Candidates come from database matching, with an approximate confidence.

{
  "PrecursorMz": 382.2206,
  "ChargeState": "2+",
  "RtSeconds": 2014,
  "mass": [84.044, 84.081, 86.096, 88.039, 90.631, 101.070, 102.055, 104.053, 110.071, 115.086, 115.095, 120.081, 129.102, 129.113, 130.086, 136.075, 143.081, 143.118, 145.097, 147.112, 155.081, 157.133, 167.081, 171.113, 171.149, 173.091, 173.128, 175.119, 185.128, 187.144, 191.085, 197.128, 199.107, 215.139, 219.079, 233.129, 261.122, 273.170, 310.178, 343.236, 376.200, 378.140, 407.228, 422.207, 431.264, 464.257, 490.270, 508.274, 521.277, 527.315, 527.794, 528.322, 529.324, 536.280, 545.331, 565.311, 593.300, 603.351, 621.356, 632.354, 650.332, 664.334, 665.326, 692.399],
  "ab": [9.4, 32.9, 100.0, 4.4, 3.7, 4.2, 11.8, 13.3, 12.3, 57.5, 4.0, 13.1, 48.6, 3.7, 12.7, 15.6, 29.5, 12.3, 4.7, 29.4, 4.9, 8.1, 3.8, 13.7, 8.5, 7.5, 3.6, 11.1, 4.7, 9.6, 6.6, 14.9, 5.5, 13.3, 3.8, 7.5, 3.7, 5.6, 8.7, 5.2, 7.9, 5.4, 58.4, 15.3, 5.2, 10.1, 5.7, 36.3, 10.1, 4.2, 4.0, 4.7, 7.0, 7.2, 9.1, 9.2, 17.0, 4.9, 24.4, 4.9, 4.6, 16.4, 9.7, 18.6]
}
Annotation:
y1	147.112
y2	310.178
y3	407.228
y4	508.274
y5	621.356
y6	692.399
b2	143.081
y1-H2O	129.102
y1-NH3	130.086
y4-H2O	490.270
y5-H2O	603.351
a2	115.086
AI-CO internal	157.133
TP-CO internal	171.113
AI internal	185.128
IT-CO internal	187.144
IT-H2O internal	197.128
TP internal	199.107
IT internal	215.139
PY-CO internal	233.129
PY internal	261.122
immonium K-NH3	84.081
immonium L/I	86.096
immonium Y	136.075
Candidates:
1. AAITPYK, probability 99%
Calculated monoisotopic mass: 762.4276 Da
Bonds covered: 6 of 6
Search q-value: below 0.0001
Measured neutral mass: 762.427 Da
Stretches of unproven order: none

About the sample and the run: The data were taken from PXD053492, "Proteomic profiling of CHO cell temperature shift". Species of origin: Cricetulus griseus. Recorded for this sample: strain: CHO-K1 (monoclonal antibody producing); material: cells; medium: SFM-II; treatment: temperature shift to 31 °C. The digest was prepared with trypsin. Spectra were acquired by HCD fragmentation; the instrument was Orbitrap Eclipse.